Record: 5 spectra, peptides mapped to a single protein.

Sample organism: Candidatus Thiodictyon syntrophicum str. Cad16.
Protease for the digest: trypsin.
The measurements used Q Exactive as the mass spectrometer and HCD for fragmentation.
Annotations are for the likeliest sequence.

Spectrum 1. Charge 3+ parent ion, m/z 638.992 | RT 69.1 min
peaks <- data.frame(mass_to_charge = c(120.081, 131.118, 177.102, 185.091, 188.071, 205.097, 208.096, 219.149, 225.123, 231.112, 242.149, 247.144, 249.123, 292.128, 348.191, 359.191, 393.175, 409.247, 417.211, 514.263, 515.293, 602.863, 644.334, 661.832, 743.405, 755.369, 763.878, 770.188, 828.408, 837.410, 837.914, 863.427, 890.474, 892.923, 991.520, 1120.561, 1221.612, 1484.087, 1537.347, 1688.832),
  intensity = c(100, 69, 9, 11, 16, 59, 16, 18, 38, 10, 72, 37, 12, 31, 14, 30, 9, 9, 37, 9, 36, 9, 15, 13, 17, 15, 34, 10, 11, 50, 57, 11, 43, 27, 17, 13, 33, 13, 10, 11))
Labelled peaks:
  120.08 imm F
  177.10 internal FG-CO
  205.10 internal FG
  219.15 internal FV-CO
  225.12 b2-NH3
  231.11 internal FT-H2O
  242.15 b2
  247.14 internal FV
  249.12 internal FT
  348.19 internal TFV
  359.19 y3
  515.29 y4
  644.33 y5
  661.83 y11^2
  743.41 y6
  755.37 y13-NH3^2
  763.88 y13^2
  828.41 y14-H2O^2
  837.41 y14^2
  837.91 y14^2+i
  890.47 y7
  892.92 y15-NH3^2
  991.52 y8
  1120.56 y9
  1221.61 y10
Match: LQFGFTTETFVERPDK
Assignment confidence: near certain

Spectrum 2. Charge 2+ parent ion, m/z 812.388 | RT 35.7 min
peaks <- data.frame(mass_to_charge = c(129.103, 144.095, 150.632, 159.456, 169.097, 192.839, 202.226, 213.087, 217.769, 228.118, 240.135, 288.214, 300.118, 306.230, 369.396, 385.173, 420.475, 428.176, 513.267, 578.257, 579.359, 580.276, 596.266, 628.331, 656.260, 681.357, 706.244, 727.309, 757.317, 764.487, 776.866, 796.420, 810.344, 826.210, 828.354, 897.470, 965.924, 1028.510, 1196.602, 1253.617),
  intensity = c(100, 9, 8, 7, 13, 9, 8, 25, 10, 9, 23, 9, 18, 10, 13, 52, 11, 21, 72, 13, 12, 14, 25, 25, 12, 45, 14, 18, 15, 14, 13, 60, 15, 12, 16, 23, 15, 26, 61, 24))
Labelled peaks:
  169.10 b2
  213.09 internal PD
  300.12 internal PDS
  385.17 internal PTGE
  428.18 b5
  513.27 y5-H2O
  578.26 b7-H2O
  596.27 b7
  628.33 y6
  681.36 y7-H2O
  727.31 b8
  776.87 y16^2
  796.42 y8
  810.34 b9-H2O
  828.35 b9
  897.47 y9
  1028.51 y10
  1196.60 y12
  1253.62 y13
Match: APDSGPAMTPAPTGEKP
Assignment confidence: near certain

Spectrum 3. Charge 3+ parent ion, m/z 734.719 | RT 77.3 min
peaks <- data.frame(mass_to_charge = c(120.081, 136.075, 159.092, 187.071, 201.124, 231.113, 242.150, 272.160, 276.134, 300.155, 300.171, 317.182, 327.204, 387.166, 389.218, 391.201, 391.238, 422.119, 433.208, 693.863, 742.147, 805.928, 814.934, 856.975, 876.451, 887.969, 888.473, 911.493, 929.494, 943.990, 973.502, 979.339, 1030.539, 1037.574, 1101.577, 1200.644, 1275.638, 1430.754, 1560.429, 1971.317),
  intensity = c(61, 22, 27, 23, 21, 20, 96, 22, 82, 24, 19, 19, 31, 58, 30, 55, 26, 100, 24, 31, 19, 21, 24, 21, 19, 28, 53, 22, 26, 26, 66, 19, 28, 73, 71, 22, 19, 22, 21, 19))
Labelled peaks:
  120.08 imm F
  159.09 imm W
  187.07 b2
  272.16 a3
  300.16 b3
  327.20 y3-CH4SO
  389.22 internal IQF
  391.20 y3
  693.86 y12^2
  805.93 y14-NH3^2
  887.97 y15^2
  888.47 y15^2+i
  929.49 y8
  1030.54 y9
  1037.57 y10-CH4SO
  1101.58 b9
  1200.64 y11
Match: ADIQFQLWVATGDRPLPM[Oxidation]K
Assignment confidence: near certain

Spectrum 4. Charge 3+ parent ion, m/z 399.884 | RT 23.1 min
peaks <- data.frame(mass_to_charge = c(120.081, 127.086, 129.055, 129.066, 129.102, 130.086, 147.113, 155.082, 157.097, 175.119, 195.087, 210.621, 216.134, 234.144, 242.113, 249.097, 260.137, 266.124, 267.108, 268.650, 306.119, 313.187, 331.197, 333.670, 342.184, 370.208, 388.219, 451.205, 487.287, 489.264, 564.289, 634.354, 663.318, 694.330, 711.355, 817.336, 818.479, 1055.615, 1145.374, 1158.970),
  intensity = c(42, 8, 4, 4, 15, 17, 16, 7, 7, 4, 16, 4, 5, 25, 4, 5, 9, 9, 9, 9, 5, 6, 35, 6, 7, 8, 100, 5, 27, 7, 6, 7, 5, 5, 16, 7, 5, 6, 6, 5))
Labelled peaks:
  120.08 imm F
  127.09 internal GP-CO
  129.10 y1-H2O
  130.09 y1-NH3
  147.11 y1
  155.08 internal GP
  157.10 y3-H2O^2
  195.09 internal GH
  216.13 y2-H2O
  234.14 y2
  242.11 internal GPS
  266.12 internal GHA
  313.19 y3-H2O
  331.20 y3
  370.21 y4-H2O
  388.22 y4
  451.21 b5
  487.29 y5
  564.29 b6
  634.35 y6
  694.33 b7-NH3
  711.36 b7
  818.48 y8
Match: GQGHALFVGPSK
Assignment confidence: near certain

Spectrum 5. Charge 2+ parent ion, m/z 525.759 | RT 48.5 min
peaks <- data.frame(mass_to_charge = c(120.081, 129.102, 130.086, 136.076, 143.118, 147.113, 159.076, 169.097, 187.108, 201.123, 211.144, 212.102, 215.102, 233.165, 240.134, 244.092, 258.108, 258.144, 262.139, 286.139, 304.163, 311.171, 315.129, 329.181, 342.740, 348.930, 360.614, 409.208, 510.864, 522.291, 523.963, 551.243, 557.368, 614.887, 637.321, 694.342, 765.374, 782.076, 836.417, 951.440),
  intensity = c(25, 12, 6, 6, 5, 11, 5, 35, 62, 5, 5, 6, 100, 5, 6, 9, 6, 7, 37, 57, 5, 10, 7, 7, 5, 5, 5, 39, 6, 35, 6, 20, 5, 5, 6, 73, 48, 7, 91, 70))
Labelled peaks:
  120.08 imm F
  129.10 y1-H2O
  130.09 y1-NH3
  147.11 y1
  187.11 a2
  215.10 b2
  244.09 internal AGD
  258.11 internal DAA
  258.14 a3
  262.14 y2
  286.14 b3
  315.13 internal DAAG
  409.21 y3
  522.29 y4
  637.32 y5
  694.34 y6
  765.37 y7
  836.42 y8
  951.44 y9
Match: VDAAGDLFDK
Assignment confidence: near certain

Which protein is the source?
DUF2092 domain-containing protein (THSYN_31830, A0A2K8UIW4).

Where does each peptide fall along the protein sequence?
LQFGFTTETFVERPDK (70-85), VDAAGDLFDK (88-97), GQGHALFVGPSK (157-168), ADIQFQLWVATGDRPLPMK (182-200), APDSGPAMTPAPTGEKP (256-272).

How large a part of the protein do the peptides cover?
Of 272 residues, they cover 74 (27%).